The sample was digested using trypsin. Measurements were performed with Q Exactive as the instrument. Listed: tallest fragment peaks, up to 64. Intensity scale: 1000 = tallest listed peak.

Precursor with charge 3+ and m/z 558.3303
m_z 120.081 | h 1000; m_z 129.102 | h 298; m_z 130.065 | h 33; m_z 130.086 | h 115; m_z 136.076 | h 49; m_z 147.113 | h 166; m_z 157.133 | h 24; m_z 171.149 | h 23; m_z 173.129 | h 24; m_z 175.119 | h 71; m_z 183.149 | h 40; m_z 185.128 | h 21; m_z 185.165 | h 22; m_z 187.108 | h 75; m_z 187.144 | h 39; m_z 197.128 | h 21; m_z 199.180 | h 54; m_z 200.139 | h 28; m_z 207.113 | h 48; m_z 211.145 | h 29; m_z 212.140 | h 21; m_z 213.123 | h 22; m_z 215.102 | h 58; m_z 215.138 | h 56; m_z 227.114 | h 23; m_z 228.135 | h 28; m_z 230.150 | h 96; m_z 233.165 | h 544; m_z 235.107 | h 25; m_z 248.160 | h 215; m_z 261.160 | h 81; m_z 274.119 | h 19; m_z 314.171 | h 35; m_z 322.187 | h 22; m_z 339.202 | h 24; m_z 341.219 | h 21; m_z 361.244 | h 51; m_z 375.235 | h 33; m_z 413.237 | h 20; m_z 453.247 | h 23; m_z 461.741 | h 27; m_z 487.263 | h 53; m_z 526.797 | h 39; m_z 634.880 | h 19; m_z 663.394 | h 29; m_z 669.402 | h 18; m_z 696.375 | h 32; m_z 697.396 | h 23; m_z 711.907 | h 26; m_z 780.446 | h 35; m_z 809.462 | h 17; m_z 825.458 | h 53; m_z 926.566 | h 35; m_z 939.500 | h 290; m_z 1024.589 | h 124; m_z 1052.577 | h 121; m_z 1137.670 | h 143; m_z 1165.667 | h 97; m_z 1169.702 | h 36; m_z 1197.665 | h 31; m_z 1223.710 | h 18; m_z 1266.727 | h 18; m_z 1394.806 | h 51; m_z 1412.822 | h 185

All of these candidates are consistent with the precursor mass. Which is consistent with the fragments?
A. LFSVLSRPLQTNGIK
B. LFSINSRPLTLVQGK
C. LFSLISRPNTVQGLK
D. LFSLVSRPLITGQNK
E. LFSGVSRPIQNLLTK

Final answer: E, LFSGVSRPIQNLLTK. Matches (b and y ions) = 5 for A, 5 for B, 5 for C, 5 for D and 9 for E.

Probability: 99%
Ion assignments:
* 120.081 = imm F
* 129.102 = y1-H2O
* 130.086 = y1-NH3
* 147.113 = y1
* 183.149 = internal-PI-CO
* 187.108 = internal-VS
* 187.144 = internal-LT-CO
* 197.128 = internal-LT-H2O
* 200.139 = internal-NL-CO
* 207.113 = internal-FS-CO
* 211.145 = internal-PI
* 215.138 = internal-LT
* 228.135 = internal-NL
* 230.150 = y2-H2O
* 233.165 = a2
* 235.107 = internal-FS
* 248.160 = y2
* 261.160 = b2
* 339.202 = internal-PIQ
* 341.219 = internal-NLL
* 361.244 = y3
* 453.247 = internal-PIQN
* 663.394 = y12^2+
* 780.446 = y14^2+
* 926.566 = y8
* 1169.702 = y10
* 1394.806 = y13-H2O
* 1412.822 = y13